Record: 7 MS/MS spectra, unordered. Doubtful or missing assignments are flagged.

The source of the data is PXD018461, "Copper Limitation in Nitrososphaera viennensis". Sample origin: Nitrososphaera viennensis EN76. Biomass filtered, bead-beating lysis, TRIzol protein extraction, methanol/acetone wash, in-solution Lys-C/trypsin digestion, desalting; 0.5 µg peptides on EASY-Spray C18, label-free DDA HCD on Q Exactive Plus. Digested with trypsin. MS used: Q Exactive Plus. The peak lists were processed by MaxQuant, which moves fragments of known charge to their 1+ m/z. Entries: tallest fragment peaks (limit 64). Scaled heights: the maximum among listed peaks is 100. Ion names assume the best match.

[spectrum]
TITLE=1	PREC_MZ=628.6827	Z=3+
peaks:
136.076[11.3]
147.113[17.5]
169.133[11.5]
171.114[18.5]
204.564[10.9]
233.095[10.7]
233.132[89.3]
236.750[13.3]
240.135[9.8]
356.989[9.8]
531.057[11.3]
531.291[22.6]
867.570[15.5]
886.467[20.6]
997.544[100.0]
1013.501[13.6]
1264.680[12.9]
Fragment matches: 147.11 [y(1) +K]; 531.29 [y(5)]; 171.11 [b(2) +IG]; 1013.50 [b(10)]; 240.14 [b(3)-H2O]; 136.08 [imm Y]
Rank 1: IGSLAHVDYGVKIGNNVK [tentative]

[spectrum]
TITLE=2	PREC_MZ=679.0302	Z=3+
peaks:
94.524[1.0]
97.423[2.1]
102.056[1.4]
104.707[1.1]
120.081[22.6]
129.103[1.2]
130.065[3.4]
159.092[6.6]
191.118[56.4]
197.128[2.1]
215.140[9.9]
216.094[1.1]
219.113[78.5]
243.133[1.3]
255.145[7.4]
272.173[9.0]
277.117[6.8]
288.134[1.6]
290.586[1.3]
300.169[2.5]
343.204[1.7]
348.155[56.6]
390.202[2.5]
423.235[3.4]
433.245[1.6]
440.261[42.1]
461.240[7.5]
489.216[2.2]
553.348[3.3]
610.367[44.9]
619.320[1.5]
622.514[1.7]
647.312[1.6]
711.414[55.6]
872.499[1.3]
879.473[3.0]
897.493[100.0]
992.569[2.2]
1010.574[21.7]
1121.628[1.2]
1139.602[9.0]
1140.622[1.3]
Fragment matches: no ion series assigned
Rank 1: no peptide assigned

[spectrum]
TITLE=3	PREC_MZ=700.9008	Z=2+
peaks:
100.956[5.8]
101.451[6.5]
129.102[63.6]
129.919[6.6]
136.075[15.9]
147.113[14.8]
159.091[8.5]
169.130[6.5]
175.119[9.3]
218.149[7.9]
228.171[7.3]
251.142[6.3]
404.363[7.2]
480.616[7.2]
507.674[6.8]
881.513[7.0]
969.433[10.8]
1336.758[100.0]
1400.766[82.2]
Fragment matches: 147.11 [y(1) +K]; 218.15 [y(2) +A]; 228.17 [b(2) +KV]; 129.10 [y(1)-H2O]
Rank 1: KVGLVEC[+57.0215]ANLVAK [fairly confident]

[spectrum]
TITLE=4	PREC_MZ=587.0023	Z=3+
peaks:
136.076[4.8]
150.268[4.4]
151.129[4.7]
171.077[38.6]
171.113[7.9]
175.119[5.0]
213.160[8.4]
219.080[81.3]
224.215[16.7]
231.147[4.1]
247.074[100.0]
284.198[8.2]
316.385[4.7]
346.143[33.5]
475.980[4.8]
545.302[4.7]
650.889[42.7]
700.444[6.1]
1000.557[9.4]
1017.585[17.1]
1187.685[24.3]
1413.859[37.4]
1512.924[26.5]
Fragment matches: no ion series assigned
Rank 1: unassigned

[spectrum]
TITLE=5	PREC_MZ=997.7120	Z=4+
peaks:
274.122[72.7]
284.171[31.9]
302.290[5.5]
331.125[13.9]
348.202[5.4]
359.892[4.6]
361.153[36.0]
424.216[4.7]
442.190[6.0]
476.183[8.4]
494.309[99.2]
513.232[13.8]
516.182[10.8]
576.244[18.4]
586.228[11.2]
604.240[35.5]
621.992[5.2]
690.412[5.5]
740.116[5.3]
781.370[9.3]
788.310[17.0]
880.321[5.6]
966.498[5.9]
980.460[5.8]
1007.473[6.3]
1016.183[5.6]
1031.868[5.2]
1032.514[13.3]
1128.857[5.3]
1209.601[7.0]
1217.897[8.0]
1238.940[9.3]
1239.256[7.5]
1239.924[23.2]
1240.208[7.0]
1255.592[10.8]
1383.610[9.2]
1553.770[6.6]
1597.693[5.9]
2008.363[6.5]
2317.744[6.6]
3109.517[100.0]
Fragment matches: no ion series assigned
Rank 1: unknown

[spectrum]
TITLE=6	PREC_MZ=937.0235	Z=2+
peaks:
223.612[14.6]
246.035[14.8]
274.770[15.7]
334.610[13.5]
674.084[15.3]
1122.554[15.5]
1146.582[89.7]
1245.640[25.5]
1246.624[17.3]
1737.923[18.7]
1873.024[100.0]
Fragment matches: 1146.58 [y(11)]; 1245.64 [y(12) +V]
Rank 1: KTALTIVGSAEDAERIAK [tentative]

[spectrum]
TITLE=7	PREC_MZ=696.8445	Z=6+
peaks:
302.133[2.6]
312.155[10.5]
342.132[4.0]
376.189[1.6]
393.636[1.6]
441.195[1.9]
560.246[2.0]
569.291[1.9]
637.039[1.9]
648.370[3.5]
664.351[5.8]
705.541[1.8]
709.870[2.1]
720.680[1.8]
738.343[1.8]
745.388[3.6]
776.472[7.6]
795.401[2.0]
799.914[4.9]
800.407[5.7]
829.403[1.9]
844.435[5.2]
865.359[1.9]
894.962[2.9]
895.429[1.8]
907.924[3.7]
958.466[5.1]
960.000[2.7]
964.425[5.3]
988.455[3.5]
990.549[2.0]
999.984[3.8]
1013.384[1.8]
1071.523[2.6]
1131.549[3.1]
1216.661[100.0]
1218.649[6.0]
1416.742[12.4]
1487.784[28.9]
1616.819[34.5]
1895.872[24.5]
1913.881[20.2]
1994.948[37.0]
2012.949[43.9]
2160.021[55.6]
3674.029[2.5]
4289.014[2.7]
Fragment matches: 648.37 [y(5)]; 776.47 [y(6) +K]; 990.55 [y(8) +DV]; 1216.66 [y(10) +PE]; 1416.74 [y(12) +AE]; 1487.78 [y(13) +A]; 1616.82 [y(14) +E]; 844.44 [y(15)^2 +A]; 894.96 [y(16)^2 +T]; 1071.52 [y(29)^3]; 865.36 [b(7)]; 964.43 [b(8) +V]; 1913.88 [b(17)]; 2012.95 [b(18) +V]; 2160.02 [b(19) +F]; 720.68 [b(19)^3]; 664.35 [y(11)-H2O^2]; 799.91 [y(14)-H2O^2]; 800.41 [y(14)-NH3^2]; 1895.87 [b(17)-H2O]; 1994.95 [b(18)-H2O]; 302.13 [internal-ETA]; 342.13 [internal-PED]; 376.19 [internal-FVE]; 441.20 [internal-PEDV]; 569.29 [internal-PEDVK]
Rank 1: VSC[+57.0215]TC[+57.0215]TRVPVLDGHTETVFVETAEAAEPEDVKKEMLK [fairly confident]